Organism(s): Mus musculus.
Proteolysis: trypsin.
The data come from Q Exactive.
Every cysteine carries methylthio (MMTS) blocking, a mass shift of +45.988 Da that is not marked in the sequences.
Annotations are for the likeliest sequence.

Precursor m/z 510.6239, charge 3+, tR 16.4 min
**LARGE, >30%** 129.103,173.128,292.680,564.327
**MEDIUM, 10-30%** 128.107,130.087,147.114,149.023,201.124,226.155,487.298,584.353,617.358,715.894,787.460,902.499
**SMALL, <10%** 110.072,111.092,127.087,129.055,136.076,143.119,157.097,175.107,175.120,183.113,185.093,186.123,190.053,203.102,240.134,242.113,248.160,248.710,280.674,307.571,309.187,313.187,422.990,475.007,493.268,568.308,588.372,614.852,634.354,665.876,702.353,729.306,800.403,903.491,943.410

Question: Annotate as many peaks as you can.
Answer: y(1) +K = 147.114, y(2) +T = 248.160, y(5)(2+) +PSK = 280.674, y(6) +G = 617.358, y(6)(2+) = 309.187, y(8) +GL = 787.460, y(9) +N[+0.9840] = 902.499, y(11)(2+) +PK = 564.327, y(12)(2+) +T = 614.852, y(14)(2+) +TT = 715.894, b(2) +VT = 201.124, b(8) = 800.403, y(1)-H2O = 129.103, y(1)-NH3 = 130.087, b(2)-H2O = 183.113, a(2) = 173.128, int. GPS = 242.113, int. PSK = 313.187, int. PKN[+0.9840]GLG = 568.308

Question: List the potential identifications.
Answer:
#1 VTTTPKN[+0.9840]GLGPSKTK - 0.99

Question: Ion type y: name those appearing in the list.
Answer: y1, y2, y5, y6, y8, y9, y11, y12 and y14.

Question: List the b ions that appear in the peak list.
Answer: b2 and b8.

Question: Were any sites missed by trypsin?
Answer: missed=2; after K6 and K13.

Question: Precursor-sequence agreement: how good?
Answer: The theoretical value, m/z 510.6226, yields a relative error of +2.5 ppm.